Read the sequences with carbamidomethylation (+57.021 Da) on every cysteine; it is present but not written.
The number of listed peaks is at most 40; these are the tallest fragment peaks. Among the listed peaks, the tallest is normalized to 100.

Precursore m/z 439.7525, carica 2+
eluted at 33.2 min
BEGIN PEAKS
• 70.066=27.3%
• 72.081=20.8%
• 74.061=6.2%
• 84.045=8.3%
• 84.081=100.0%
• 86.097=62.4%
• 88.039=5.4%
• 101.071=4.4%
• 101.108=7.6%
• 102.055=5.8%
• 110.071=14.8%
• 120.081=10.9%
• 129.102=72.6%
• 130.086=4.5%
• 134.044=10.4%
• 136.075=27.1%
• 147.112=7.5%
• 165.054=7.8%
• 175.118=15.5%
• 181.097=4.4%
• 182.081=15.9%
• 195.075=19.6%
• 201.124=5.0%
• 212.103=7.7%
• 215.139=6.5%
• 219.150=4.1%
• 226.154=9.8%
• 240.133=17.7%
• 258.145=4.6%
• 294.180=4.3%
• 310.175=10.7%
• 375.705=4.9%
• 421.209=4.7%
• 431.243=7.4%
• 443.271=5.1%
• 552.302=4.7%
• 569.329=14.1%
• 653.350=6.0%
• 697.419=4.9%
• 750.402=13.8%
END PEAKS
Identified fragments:
70.07: Imm-P
74.06: Imm-T
84.05: Imm-E-H2O
84.08: Imm-K-NH3
86.10: Imm-L/I
101.11: a_1
102.06: Imm-E
136.08: Imm-Y
182.08: y_1
226.15: b_2
310.18: y_2
375.71: y_6++
421.21: y_3-H2O
431.24: parent-NH3++
552.30: y_4
569.33: b_5
653.35: y_5
697.42: b_6
750.40: y_6
Top candidate: KPTLEKY (prob. 0.99)
Modifications: none
Formula: C41H67N9O12
Calculated mass: 877.4909 Da
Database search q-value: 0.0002
Protein match: ABC transporter substrate-binding protein (RAM_12015, A0A9R0NUI9)
Protein positions: 302-308

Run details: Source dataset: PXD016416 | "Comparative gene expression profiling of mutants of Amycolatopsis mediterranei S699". The sample under study is from Amycolatopsis mediterranei S699. Peptides were generated by digestion with trypsin. Acquisition was done on Q Exactive.